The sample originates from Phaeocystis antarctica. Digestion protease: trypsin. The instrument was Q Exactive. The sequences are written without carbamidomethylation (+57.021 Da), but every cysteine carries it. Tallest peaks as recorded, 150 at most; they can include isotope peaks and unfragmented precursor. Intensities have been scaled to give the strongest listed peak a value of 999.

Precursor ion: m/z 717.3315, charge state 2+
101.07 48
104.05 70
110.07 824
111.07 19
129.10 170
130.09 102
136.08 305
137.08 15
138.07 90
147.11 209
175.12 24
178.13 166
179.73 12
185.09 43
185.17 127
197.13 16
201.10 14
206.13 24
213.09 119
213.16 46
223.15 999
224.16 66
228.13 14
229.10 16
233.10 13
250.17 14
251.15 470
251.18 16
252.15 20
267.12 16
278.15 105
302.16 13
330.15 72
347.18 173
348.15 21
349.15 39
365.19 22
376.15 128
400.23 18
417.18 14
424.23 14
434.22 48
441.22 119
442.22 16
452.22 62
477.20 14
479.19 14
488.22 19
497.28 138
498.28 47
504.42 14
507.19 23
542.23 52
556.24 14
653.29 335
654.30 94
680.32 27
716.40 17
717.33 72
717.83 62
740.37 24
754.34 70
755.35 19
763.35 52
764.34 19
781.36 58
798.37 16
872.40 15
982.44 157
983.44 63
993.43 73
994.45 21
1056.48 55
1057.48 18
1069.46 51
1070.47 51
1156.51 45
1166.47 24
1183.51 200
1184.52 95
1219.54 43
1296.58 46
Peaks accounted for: 147.11 [y1] | 278.15 [y2] | 441.22 [y3] | 556.24 [y4] | 653.29 [y5] | 754.34 [y6] | 982.44 [y8] | 1069.46 [y9] | 1183.51 [y10] | 1296.58 [y11] | 251.15 [b2] | 365.19 [b3] | 452.22 [b4] | 680.32 [b6] | 781.36 [b7] | 1156.51 [b10] | 129.10 [y1-H2O] | 130.09 [y1-NH3] | 347.18 [b3-H2O] | 434.22 [b4-H2O] | 763.35 [b7-H2O] | 764.34 [b7-NH3] | 488.22 [b9-H2O^2] | 223.15 [a2] | 424.23 [a4] | 717.33 [p^2] | 185.09 [internal-SP] | 201.10 [internal-PM-CO] | 213.09 [internal-PD] | 228.13 [internal-IN] | 229.10 [internal-PM] | 233.10 [internal-MT] | 330.15 [internal-PMT] | 376.15 [internal-PDY] | 417.18 [internal-SPMT] | 507.19 [internal-PDYM] | 542.23 [internal-PMTPD] | 104.05 [Imm-M] | 110.07 [Imm-H] | 136.08 [Imm-Y] | 111.07 [Imm-H 13C] | 137.08 [Imm-Y 13C] | 224.16 [a2 13C] | 252.15 [b2 13C] | 442.22 [y3 13C] | 654.30 [y5 13C] | 717.83 [p^2 13C] | 983.44 [y8 13C] | 1184.52 [y10 13C]
Plausible peptides:
1. HINSPMTPDYMK (confidence 99%)
Molecular formula: C62H96N16O19S2
Monoisotopic mass: 1432.6479 Da
Precursor mass error: +0.4 ppm
Matched intensity: 82%
Backbone bonds with an ion: 10 of 11
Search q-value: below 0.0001
From protein: Glyceraldehyde-3-phosphate dehydrogenase (PANT1444_LOCUS10262, A0A7S0EMD8)
Species: Phaeocystis antarctica
Observed mass: 1432.648 Da